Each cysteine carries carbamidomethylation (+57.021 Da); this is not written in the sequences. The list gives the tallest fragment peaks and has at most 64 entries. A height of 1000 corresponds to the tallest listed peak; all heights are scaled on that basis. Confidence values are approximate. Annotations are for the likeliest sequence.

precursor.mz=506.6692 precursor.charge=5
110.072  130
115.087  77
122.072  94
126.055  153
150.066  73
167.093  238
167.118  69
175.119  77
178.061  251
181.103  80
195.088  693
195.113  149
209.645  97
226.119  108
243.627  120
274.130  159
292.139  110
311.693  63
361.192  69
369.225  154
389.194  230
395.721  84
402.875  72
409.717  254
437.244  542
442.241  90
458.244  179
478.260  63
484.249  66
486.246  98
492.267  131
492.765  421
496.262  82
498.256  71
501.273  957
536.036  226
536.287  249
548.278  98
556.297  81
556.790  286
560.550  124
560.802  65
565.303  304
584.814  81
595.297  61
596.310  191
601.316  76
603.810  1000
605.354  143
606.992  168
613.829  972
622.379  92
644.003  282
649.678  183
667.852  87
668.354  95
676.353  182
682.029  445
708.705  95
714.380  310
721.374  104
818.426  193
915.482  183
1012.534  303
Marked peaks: 175.119: y1 | 369.225: y3 | 622.379: y5 | 311.693: y5²⁺ | 437.244: y8²⁺ | 501.273: y9²⁺ | 565.303: y10²⁺ | 613.829: y11²⁺ | 606.992: y17³⁺ | 649.678: y18³⁺ | 682.029: y19³⁺ | 714.380: y20³⁺ | 195.088: b2 | 292.139: b3 | 389.194: b4 | 486.246: b5 | 243.627: b5²⁺ | 603.810: b12²⁺ | 402.875: b12³⁺ | 605.354: y5-NH3 | 492.765: y9-NH3²⁺ | 556.790: y10-NH3²⁺ | 274.130: b3-H2O | 595.297: b12-NH3²⁺ | 167.093: a2 | 167.118: int. PP-CO | 195.113: int. PP | 226.119: int. PQ | 110.072: imm(H)
ID: GHPPPPQGRPQGPPQQGGHPRPPR
Estimated probability: 99%
Other possibilities: none
Elemental formula: C110H169N41O29 | Precursor mass error: +3.4 ppm | Source protein: Salivary acidic proline-rich phosphoprotein 1/2 (PRH1, P02810) | Protein positions: 99-122 | Order taken from the database: G1-H2, G8-G12, G17-H19, P20-R21

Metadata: The sample was obtained from Homo sapiens. Recorded for this sample: material: stimulated saliva; extract: LysC and trypsin digest; method: nano-LC C18 reversed phase, Q Exactive HF, top12 DDA HCD. Fragmentation was carried out by HCD.